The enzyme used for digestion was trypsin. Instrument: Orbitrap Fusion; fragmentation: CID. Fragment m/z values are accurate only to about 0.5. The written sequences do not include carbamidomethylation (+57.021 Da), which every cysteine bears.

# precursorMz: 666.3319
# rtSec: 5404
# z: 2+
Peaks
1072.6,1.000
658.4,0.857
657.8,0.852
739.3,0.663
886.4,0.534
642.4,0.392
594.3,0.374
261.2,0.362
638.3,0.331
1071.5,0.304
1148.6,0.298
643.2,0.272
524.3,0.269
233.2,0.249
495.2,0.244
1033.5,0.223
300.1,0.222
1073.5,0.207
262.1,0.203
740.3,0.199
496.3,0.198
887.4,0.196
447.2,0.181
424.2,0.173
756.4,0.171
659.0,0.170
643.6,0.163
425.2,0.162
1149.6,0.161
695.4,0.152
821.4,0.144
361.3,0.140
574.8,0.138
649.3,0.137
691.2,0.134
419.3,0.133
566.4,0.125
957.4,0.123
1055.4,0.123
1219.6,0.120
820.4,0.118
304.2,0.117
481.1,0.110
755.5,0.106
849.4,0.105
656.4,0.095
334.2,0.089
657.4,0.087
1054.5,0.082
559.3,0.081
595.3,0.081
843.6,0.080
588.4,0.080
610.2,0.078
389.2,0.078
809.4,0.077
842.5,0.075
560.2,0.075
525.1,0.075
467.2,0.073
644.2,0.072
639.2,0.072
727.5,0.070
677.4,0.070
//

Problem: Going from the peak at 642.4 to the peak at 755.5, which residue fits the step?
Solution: Peak-to-peak difference 113.1; matches leucine or isoleucine (L/I), residue mass 113.1.

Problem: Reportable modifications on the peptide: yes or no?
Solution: No.

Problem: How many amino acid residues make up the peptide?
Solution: It contains 11 residues.

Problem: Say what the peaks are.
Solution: 657.8 parent-H2O++, 642.4 y5, 261.2 y2 or b2, 1071.5 y9, 233.2 a2, 495.2 y4, 424.2 y3, 820.4 b7-NH3, 755.5 y6, 1054.5 b9-NH3 or y9-NH3, 559.3 b5-H2O, 809.4 a7, 842.5 y7

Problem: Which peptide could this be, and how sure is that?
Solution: IFDNSIFAYNK (near certain)

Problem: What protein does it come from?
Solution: AAA domain-containing protein (AB1Y20_020639, A0AB34JVR8), residues 148 to 158.

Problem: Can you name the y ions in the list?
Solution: y3, y4, y5, y6, y7 and y9.

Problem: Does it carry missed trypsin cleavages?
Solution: Missed sites: 0.

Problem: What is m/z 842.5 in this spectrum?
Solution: mz=842.5; ion=y7; description=the last 7 residues (SIFAYNK), charge 1+